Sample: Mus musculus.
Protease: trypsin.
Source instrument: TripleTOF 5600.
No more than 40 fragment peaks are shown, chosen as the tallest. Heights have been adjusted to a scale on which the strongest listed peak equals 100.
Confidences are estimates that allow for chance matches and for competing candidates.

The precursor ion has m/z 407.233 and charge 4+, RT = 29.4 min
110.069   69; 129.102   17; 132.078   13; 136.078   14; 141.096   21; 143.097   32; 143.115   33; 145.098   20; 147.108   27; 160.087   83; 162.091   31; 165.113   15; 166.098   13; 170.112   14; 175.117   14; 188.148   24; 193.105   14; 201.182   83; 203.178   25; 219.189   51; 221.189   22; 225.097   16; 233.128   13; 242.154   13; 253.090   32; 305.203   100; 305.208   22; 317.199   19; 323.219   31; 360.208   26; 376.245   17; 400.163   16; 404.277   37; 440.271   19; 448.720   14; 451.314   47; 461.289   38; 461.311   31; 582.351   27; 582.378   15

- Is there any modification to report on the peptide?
  Yes. Reportable: an iTRAQ 8-plex tag on the N-terminus and an iTRAQ 8-plex tag on K9.

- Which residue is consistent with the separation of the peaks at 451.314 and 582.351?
  The gap comes to 131.037. The residue that fits is methionine (M), residue mass 131.040.

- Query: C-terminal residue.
  Lysine (K).

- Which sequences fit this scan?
  [iTRAQ8plex]-VGIAFDHMK[iTRAQ8plex]
Probability correct: 0.99
Could also be: none found

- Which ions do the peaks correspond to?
  - 451.314: y1
- 582.351: y2
- 360.208: y3^2
- 404.277: b1
- 110.069: immonium H
- 305.208: intact tag

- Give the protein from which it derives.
  Zinc phosphodiesterase ELAC protein 2 (Elac2, Q80Y81), residues 739 to 747.

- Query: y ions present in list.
  y1, y2 and y3.